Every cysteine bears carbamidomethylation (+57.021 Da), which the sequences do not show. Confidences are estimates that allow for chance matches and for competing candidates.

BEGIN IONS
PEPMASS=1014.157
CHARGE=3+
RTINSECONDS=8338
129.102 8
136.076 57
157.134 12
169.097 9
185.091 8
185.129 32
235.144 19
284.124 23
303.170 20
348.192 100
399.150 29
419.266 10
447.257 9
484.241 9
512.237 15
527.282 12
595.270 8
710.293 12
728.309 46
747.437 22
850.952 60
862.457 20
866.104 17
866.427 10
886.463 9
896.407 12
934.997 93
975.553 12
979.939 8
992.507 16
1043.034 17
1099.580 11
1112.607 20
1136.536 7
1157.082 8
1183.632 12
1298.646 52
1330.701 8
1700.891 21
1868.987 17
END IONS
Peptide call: SPADDGLLTVLSLGGEEKYVCNVCQSTK (tentative)
Observed mass: 3039.449 Da
Fragment matches: [(136.076, "imm(Y)"), (185.091, "b2"), (129.102, "y1-18"), (979.939, "y17^2"), (1136.536, "y20^2")]

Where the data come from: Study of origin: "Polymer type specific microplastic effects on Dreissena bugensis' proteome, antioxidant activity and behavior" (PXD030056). The sample was taken from Dreissena rostriformis bugensis. Experimental condition: material: digestive gland. Peptides were produced with trypsin as the protease. Acquisition was done on Q Exactive HF-X.